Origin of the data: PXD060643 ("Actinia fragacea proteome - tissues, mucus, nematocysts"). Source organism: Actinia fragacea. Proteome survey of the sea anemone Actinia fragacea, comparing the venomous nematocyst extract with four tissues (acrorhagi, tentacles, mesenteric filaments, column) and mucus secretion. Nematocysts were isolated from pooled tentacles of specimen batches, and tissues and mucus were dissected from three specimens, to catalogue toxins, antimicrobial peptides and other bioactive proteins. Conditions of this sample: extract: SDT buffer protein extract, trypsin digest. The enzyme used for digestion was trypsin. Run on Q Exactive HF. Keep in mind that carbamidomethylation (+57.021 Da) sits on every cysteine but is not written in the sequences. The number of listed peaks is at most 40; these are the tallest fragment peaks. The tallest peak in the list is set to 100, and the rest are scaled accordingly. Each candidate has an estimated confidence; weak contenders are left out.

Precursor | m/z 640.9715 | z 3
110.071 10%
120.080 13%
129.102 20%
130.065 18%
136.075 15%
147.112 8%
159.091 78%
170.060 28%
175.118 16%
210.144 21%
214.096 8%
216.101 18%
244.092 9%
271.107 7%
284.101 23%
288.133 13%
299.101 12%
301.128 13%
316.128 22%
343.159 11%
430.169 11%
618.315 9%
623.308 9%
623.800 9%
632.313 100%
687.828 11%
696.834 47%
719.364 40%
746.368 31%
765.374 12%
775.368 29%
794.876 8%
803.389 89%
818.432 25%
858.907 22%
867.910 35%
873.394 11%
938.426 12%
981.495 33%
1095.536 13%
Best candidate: WENVEPTSGRPYAGAMR
Certainty: fairly high
Lower-ranked matches: none close
PTMs: none
Theoretical neutral mass: 1919.8948 Da
Intensity explained: 60%
Bonds covered: 7 of 16
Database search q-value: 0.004
Observed mass: 1919.893 Da
Fragment ions: [(136.075, "imm(Y)"), (159.091, "imm(W)"), (175.118, "y1"), (244.092, "int(EN)"), (288.133, "a2"), (316.128, "b2"), (343.159, "int(ENV)"), (430.169, "b3"), (623.308, "y12-H2O²⁺"), (623.800, "y12-NH3²⁺"), (632.313, "y12²⁺"), (687.828, "y13-H2O²⁺"), (696.834, "y13²⁺"), (746.368, "y14²⁺"), (765.374, "y7"), (794.876, "y15-NH3²⁺"), (803.389, "y15²⁺"), (858.907, "y16-H2O²⁺"), (867.910, "y16²⁺")]